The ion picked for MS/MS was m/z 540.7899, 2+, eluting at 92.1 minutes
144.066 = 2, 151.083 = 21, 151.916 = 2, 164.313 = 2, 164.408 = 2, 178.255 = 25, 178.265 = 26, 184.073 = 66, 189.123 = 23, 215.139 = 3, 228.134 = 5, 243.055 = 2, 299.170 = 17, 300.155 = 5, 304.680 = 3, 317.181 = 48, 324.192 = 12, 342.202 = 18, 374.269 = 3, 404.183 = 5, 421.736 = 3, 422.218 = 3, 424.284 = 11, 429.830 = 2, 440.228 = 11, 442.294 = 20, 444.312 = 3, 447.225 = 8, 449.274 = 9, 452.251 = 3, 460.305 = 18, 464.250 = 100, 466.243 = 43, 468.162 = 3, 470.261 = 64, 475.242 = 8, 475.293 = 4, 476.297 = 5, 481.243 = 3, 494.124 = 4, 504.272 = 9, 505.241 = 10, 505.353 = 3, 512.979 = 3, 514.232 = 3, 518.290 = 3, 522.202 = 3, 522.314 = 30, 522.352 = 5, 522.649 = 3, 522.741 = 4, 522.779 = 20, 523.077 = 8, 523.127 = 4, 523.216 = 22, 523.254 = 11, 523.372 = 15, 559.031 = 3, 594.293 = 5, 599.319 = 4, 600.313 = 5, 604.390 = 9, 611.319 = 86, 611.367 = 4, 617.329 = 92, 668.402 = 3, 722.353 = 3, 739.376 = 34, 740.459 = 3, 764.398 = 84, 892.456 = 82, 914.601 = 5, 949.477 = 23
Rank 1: EIVQFFQGL
Reliability: 99%
Calculated monoisotopic mass: 1079.5651 Da; Explained intensity: 59%; Backbone bonds with an ion: 6 of 8; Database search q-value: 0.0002; Source protein: Heterogeneous nuclear ribonucleoprotein H3 (HNRNPH3, P31942); Location: 31-39; Organism: Homo sapiens; Order not shown by the fragments: E1-V3
Peak annotations: y4 (464.250); b5 (617.329); y5 (611.319); b6 (764.398); b7 (892.456); b4 (470.261); y3 (317.181); y6 (739.376); b8 (949.477); y2 (189.123); b3 (342.202); y3-H2O (299.170); b3-H2O (324.192); y4-NH3 (447.225); y3-NH3 (300.155); y5-NH3 (594.293); int(VQ) (228.134); b5-H2O (599.319); b4-H2O (452.251); a2 (215.139); y6-NH3 (722.353)

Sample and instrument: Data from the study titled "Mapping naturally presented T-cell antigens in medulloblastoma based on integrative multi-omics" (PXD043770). organism=Homo sapiens. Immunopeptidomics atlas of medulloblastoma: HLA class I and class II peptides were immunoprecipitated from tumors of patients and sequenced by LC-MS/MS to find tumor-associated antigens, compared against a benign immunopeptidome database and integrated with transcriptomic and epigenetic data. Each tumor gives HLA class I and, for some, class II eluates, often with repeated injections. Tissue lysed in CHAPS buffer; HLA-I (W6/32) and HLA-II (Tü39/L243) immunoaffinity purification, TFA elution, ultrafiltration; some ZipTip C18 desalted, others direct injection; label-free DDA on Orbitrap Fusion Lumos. Experimental condition: material: brain tumor tissue; clinical group: medulloblastoma; extract: HLA class I immunoprecipitation (W6/32). No digest: the peptides were measured without adding a protease. MS instrument: Orbitrap Fusion Lumos | fragmentation: CID.